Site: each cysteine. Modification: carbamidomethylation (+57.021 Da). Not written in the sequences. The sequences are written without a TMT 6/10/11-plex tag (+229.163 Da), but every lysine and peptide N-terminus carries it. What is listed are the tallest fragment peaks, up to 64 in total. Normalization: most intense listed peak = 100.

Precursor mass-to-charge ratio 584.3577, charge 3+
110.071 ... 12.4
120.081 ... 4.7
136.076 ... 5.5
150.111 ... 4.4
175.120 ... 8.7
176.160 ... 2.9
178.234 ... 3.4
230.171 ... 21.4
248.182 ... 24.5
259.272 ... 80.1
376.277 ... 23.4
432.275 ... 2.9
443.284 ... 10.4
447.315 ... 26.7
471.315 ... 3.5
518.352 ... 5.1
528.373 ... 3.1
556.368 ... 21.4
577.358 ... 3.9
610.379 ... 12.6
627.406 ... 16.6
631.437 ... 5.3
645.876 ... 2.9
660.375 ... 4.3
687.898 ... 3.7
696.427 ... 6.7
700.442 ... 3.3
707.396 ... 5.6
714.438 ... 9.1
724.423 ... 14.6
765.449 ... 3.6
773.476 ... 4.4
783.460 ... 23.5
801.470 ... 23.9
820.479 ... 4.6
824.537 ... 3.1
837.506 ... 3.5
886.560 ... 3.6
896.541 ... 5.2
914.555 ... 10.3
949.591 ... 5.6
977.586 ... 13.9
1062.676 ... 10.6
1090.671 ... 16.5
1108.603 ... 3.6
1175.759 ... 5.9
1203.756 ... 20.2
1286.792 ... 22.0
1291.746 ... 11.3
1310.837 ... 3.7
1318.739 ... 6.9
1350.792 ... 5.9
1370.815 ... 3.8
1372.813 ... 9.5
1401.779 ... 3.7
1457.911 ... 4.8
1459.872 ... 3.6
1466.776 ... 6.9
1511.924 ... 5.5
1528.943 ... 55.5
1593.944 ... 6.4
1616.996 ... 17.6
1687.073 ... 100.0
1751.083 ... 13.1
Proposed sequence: VNIASSLLNYAK (prob. 0.90)
Molecular formula: C74[13C]8H137N17[15N]2O22 | Calculated monoisotopic mass: 1750.0395 Da | Mass error: +6.7 ppm | Share of listed intensity explained: 34% | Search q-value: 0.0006 | Source protein: Transcriptional regulator MraZ (mraZ, P55343) | Protein's organism: Bacillus subtilis | Observed mass: 1750.051 Da | Residues whose order the peaks leave open: V1-N2
Fragment ions:
m/z 376.277: y1
m/z 447.315: y2
m/z 610.379: y3
m/z 724.423: y4
m/z 837.506: y5
m/z 443.284: b2
m/z 556.368: b3
m/z 627.406: b4
m/z 714.438: b5
m/z 801.470: b6
m/z 914.555: b7
m/z 707.396: y4-NH3
m/z 820.479: y5-NH3
m/z 1291.746: y10-NH3
m/z 696.427: b5-H2O
m/z 783.460: b6-H2O
m/z 896.541: b7-H2O
m/z 528.373: a3
m/z 773.476: a6
m/z 886.560: a7
m/z 136.076: imm(Y)
m/z 230.171: cleaved tag
Likely co-fragmented peptide: FKENLLM[Oxidation]LIR, charge 3, m/z 584.36; its peaks: y1 175.120, b4 977.586, b5 1090.671, b6 1203.756, b7 1350.792

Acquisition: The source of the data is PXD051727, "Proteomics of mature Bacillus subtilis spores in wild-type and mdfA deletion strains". Sample from Bacillus subtilis PY79. Experimental condition: strain: PY79; material: mature spores; extract: high pH reversed-phase peptide fraction; fraction: 8. Protease for the digest: trypsin. Acquisition instrument: Orbitrap Fusion.